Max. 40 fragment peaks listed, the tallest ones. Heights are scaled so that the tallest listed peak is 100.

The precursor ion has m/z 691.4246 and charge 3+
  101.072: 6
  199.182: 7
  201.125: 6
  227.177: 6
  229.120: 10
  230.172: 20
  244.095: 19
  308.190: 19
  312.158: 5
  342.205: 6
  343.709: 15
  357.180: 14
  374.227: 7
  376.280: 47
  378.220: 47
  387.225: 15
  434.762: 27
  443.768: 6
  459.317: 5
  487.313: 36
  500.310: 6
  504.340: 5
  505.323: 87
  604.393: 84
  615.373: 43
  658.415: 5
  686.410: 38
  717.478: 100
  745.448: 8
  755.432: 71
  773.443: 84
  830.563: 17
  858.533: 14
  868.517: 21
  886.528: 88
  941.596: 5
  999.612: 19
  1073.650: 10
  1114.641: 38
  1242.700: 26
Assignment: [TMT6plex]-SGLQASLIDQILVEK[TMT6plex] (near certain, 99%)
Chemical formula: C87[13C]8H164N20[15N]2O28
Theoretical neutral mass: 2071.2295 Da
Matched intensity: 87%
Backbone bonds with an ion: 13 of 14
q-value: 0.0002
Protein match: Carbamoyl phosphate synthase large chain (carB, B8FT10)
Organism: Desulfitobacterium hafniense
Order not fixed by the main ion series: S1-G2
Fragment annotation:
376.280: y1+
505.323: y2+
604.393: y3+
717.478: y4+
830.563: y5+
1073.650: y7+
374.227: b2+
487.313: b3+
615.373: b4+
686.410: b5+
773.443: b6+
886.528: b7+
999.612: b8+
1114.641: b9+
1242.700: b10+
941.596: y6-NH3+
755.432: b6-H2O+
868.517: b7-H2O+
459.317: a3+
658.415: a5+
745.448: a6+
858.533: a7+
199.182: LI-CO internal
201.125: SL internal
227.177: LI internal
229.120: ID internal
244.095: DQ internal
342.205: LID internal
357.180: IDQ internal
101.072: imm(Q)
230.172: cleaved tag

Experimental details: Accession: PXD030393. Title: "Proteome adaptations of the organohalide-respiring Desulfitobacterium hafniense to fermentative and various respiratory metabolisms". Material from Desulfitobacterium hafniense DCB-2 was analysed. Recorded for this sample: strain: DCB-2; material: cells; extract: OFF-Gel peptide fraction; fraction: 02. The proteins underwent trypsin digestion. Fragmentation: HCD; instrument: Orbitrap Fusion Lumos.